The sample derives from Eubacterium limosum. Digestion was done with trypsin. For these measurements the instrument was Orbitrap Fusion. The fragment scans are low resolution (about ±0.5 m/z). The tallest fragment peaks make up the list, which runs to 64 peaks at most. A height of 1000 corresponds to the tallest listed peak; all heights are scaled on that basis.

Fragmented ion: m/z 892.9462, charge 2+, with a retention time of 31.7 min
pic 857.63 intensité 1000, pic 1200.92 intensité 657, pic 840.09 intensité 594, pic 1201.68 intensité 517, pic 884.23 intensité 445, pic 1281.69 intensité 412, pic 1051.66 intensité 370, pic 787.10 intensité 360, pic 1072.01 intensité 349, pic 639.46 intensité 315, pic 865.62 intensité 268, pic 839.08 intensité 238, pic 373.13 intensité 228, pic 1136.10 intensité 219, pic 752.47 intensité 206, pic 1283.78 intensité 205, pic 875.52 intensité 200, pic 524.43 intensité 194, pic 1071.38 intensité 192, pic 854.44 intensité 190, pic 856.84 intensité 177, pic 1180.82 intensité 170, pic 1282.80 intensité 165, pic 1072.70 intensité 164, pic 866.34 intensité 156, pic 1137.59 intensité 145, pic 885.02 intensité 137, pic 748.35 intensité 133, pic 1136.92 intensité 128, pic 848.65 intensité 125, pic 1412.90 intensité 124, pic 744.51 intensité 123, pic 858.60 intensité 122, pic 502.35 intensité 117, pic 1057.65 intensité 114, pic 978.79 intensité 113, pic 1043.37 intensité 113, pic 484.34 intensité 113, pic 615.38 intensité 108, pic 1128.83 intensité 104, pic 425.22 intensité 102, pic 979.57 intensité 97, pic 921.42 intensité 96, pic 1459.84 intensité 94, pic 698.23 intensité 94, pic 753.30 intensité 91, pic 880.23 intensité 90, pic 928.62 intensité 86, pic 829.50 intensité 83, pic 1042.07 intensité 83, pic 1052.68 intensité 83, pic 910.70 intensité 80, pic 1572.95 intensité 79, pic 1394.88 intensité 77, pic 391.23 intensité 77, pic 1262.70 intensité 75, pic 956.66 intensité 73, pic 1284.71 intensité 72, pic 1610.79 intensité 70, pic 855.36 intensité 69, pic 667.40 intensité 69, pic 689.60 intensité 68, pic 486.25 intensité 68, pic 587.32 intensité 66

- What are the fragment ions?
  425.22 y3, 524.43 y4, 639.46 y5, 752.47 y6, 865.62 y7, 1051.66 y9, 1180.82 y10, 1281.69 y11, 1394.88 y12, 698.23 y12^2, 391.23 b3, 1610.79 b14, 848.65 y7-NH3, 373.13 b3-H2O, 486.25 b4-H2O, 587.32 b5-H2O, 884.23 precursor-H2O^2, 753.30 y6 13C, 1052.68 y9 13C, 1282.80 y11 13C

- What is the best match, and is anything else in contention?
  - C[Carbamidomethyl]ETITEGEILDVIHR | 0.99

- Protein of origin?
  FAD/NAD(P)-binding oxidoreductase (B2M23_13990, A0AAC9QVW7), residues 414 to 428; number of other genes with the same peptide: 1.

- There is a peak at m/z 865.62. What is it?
  The signal at m/z 865.62 corresponds to y7, namely the last 7 residues (ILDVIHR), charge 1+.

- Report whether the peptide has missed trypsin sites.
  No missed cleavages.